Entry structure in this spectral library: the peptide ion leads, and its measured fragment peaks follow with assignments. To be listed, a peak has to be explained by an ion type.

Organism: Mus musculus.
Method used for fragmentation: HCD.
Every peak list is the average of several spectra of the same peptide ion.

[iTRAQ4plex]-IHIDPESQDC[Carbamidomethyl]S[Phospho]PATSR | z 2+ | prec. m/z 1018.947
(623.363; 1.000) [b4]
(531.287; 0.618) [y5]
(1316.551; 0.496) [y12-H3PO4]
(395.252; 0.435) [b2]
(969.958; 0.317) [prec-H3PO4++]
(366.177; 0.228) [int HID]
(508.336; 0.172) [b3]
(1414.532; 0.172) [y12]
(760.340; 0.146) [y7-H3PO4]
(1431.584; 0.113) [y13-H3PO4]
(223.155; 0.106) [int HI-CO]
(251.150; 0.097) [int HI]
(262.151; 0.093) [y2]
(841.367; 0.088) [y15-H3PO4++]
(1179.573; 0.086) [b9]
(175.118; 0.082) [y1]
(258.194; 0.074) [b1]
(145.107; 0.073) [intact tag]
(363.196; 0.062) [y3]
(513.275; 0.060) [y5-H2O]
(1408.620; 0.059) [b11-H3PO4]
(110.071; 0.058) [Imm-H]
(480.344; 0.057) [a3]
(1090.462; 0.053) [y10-H3PO4]
(367.257; 0.053) [a2]
How sure: very high, 99%

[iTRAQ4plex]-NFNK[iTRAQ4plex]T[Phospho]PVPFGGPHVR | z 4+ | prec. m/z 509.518
(438.256; 1.000) [b5-H3PO4++]
(866.465; 0.576) [y8]
(622.343; 0.522) [y6]
(769.412; 0.277) [y7]
(175.119; 0.260) [y1]
(536.317; 0.250) [b7-H3PO4++]
(433.736; 0.248) [y8++]
(486.783; 0.172) [b6-H3PO4++]
(110.072; 0.150) [Imm-H]
(396.737; 0.137) [b4++]
(120.081; 0.126) [Imm-F]
(411.249; 0.114) [y3]
(145.112; 0.104) [intact tag]
(254.653; 0.100) [y4++]
(565.323; 0.098) [y5]
(259.155; 0.073) [b1]
(274.188; 0.065) [y2]
(206.127; 0.061) [y3++]
(585.307; 0.061) [b7++]
How sure: very high, 99%

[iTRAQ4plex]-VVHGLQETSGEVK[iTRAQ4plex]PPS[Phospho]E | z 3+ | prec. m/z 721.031
(411.188; 1.000) [y4-H3PO4]
(509.165; 0.858) [y4]
(389.738; 0.616) [b6++]
(454.260; 0.525) [b7++]
(650.411; 0.436) [b5]
(683.385; 0.408) [y5-H3PO4]
(537.329; 0.354) [b4]
(558.338; 0.305) [int GEVK[iTRAQ4plex]]
(145.109; 0.299) [intact tag]
(495.778; 0.273) [b8-H2O++]
(217.082; 0.251) [y2-H3PO4]
(269.167; 0.250) [b4++]
(480.305; 0.228) [b3]
(827.468; 0.226) [b13++ iso1]
(370.257; 0.215) [int K[iTRAQ4plex]P]
(101.071; 0.205) [Imm-Q]
(343.247; 0.191) [b2]
(778.469; 0.188) [b6]
(314.135; 0.166) [y3-H3PO4]
(826.966; 0.166) [b13++]
(968.516; 0.160) [y8-H3PO4]
(907.513; 0.154) [b7]
(452.311; 0.150) [a3]
(567.806; 0.148) [b10-H2O++]
(110.072; 0.132) [Imm-H]
(504.785; 0.131) [b8++]
(325.709; 0.126) [b5++]
(244.178; 0.124) [b1]
(240.656; 0.119) [b3++]
(1055.548; 0.119) [y9-H3PO4]
(412.113; 0.105) [y3]
(622.418; 0.102) [a5]
How sure: very high, 99%

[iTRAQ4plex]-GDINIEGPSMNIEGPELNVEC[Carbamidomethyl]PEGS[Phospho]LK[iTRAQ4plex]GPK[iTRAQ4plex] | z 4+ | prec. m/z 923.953
(786.415; 1.000) [b6]
(544.286; 0.758) [b4]
(657.370; 0.683) [b5]
(843.440; 0.652) [b7]
(591.859; 0.340) [y9-H3PO4++]
(1182.711; 0.332) [y9-H3PO4]
(227.102; 0.329) [int PE]
(445.289; 0.285) [y3]
(736.400; 0.255) [y11-H3PO4++]
(317.159; 0.238) [b2]
(388.267; 0.237) [y2]
(291.216; 0.232) [y1]
(430.243; 0.226) [b3]
(1041.053; 0.225) [y17-H3PO4++]
(842.951; 0.207) [y13-H3PO4++]
(1272.600; 0.206) [b11]
(1009.508; 0.199) [b9-H2O]
(671.872; 0.197) [y10-H3PO4++]
(284.125; 0.195) [int EGP]
(1027.518; 0.182) [b9]
(1012.545; 0.177) [y16-H3PO4++]
(104.053; 0.153) [Imm-M]
(1105.578; 0.143) [y18-H3PO4++]
(785.932; 0.142) [y12-H3PO4++]
(629.375; 0.138) [a5]
(145.109; 0.133) [intact tag]
(1342.738; 0.128) [y10-H3PO4]
(155.081; 0.126) [int GP]
(430.176; 0.121) [int PSMN]
(672.383; 0.117) [y10-H3PO4++ iso1]
How sure: very high, 99%